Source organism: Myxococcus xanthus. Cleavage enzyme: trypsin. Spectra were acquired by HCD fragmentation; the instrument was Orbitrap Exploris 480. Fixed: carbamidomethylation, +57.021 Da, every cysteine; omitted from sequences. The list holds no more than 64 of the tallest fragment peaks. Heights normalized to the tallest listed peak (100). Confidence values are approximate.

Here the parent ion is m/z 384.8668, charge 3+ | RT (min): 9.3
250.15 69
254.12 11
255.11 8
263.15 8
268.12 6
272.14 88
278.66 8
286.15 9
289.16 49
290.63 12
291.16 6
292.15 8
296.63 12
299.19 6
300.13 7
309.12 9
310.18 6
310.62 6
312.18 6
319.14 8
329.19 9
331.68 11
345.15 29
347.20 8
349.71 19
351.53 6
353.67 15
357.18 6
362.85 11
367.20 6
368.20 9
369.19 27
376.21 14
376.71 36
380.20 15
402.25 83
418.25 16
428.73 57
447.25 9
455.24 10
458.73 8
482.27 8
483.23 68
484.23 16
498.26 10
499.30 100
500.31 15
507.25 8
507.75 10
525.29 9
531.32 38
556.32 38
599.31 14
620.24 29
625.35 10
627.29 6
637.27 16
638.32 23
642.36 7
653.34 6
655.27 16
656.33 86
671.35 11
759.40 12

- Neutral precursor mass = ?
  The calculation (m/z − 1.00728) × 3 returns 1151.579 Da.

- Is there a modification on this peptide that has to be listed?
  None to report.

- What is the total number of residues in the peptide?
  10 amino acid residues.

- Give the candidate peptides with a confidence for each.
  RDPNNGPLNR
ID confidence: 99%

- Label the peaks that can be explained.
  499.30 (y(4)+); 272.14 (b(2)+); 402.25 (y(3)+); 250.15 (y(4)++); 483.23 (b(4)+); 289.16 (y(2)+); 556.32 (y(5)+); 369.19 (b(3)+); 637.27 (b(6)-NH3+); 290.63 (b(5)-NH3++); 254.12 (b(2)-H2O+); 455.24 (a(4)+); 255.11 (b(2)-NH3+); 278.66 (y(5)++); 482.27 (y(4)-NH3+); 319.14 (b(6)-NH3++); 653.34 (y(6)-NH3+)

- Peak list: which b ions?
  b2, b3 and b4.

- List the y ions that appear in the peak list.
  y2, y3, y4 and y5.